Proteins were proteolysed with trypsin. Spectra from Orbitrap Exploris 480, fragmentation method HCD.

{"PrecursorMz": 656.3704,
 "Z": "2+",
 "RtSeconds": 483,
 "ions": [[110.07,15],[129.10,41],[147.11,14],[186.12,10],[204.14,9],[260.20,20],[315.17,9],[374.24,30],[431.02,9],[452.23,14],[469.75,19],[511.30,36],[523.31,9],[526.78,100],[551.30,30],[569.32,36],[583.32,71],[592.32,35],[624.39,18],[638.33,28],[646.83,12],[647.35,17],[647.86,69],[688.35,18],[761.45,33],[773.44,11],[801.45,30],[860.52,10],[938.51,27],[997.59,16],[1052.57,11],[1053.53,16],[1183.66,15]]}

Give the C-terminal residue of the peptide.
Lysine, written K.

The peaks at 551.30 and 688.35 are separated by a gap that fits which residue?
The two peaks differ by 137.05; this matches histidine (H), residue mass 137.06.

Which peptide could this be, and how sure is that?
KGEHVHIHNLK [near certain]

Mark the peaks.
110.07,immonium H
129.10,y1-18
147.11,y1
186.12,b2
260.20,y2
315.17,b3
374.24,y3
452.23,b4
469.75,b8^2
511.30,y4
523.31,a5
526.78,b9^2
551.30,b5
583.32,b10^2
592.32,y10^2
624.39,y5
647.35,precursor-18^2
647.86,precursor-17^2
688.35,b6
761.45,y6
773.44,a7
801.45,b7
860.52,y7
938.51,b8
997.59,y8
1183.66,y10

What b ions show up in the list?
b2, b3, b4, b5, b6, b7, b8, b9 and b10.